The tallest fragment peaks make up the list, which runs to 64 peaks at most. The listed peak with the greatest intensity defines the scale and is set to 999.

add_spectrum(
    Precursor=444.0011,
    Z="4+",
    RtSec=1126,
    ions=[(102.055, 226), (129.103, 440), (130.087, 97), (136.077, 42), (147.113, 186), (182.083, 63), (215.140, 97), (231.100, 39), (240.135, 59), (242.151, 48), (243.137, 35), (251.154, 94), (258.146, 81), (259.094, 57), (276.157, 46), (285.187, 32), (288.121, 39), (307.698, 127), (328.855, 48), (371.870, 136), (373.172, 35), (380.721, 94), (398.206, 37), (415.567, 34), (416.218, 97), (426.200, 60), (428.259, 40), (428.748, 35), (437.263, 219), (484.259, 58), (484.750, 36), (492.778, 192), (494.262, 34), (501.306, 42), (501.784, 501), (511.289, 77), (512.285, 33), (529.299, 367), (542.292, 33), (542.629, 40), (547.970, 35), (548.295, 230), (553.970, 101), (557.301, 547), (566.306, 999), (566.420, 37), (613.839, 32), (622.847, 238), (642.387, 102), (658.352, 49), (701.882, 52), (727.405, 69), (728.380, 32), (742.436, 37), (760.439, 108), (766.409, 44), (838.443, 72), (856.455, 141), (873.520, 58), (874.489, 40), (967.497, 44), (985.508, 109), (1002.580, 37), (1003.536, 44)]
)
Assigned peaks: 102.055 imm E | 129.103 y1-H2O | 130.087 y1-NH3 | 147.113 y1 | 215.140 internal-LE-CO | 231.100 internal-EE-CO | 243.137 internal-LE | 258.146 y2-H2O | 259.094 internal-EE | 276.157 y2 | 288.121 internal-ESA | 380.721 y6 2+ | 415.567 y10 3+ | 416.218 internal-KESA | 428.259 y7-H2O 2+ | 428.748 y7-NH3 2+ | 437.263 y7 2+ | 492.778 y8-H2O 2+ | 501.306 a5 | 501.784 y8 2+ | 511.289 b5-H2O | 529.299 b5 | 553.970 y14 3+ | 557.301 y9-H2O 2+ | 566.306 y9 2+ | 613.839 y10-H2O 2+ | 622.847 y10 2+ | 642.387 b6 | 701.882 y12 2+ | 760.439 y6 | 766.409 y13 2+ | 873.520 y7
Rank 1: IKESALEEIAREKEK, 0.99
Elemental formula: C76H133N21O27; Monoisotopic mass: 1771.9680 Da; Mass error: +4.1 ppm; Intensity explained: 73%; Measured neutral mass: 1771.975 Da; Order not shown by the fragments: S4-A5, A10-K13

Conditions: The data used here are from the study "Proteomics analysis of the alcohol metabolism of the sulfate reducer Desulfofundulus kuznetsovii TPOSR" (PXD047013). Source organism: Desulfofundulus sp. TPOSR. Recorded for this sample: strain: TPOSR (DSM 110707); genome: GCF_011393055.1; material: cells; treatment: lactate (20 mM) as electron donor; time: mid-exponential phase. Cleavage enzyme: trypsin. The instrument was Orbitrap Exploris 480, and the fragmentation method was HCD.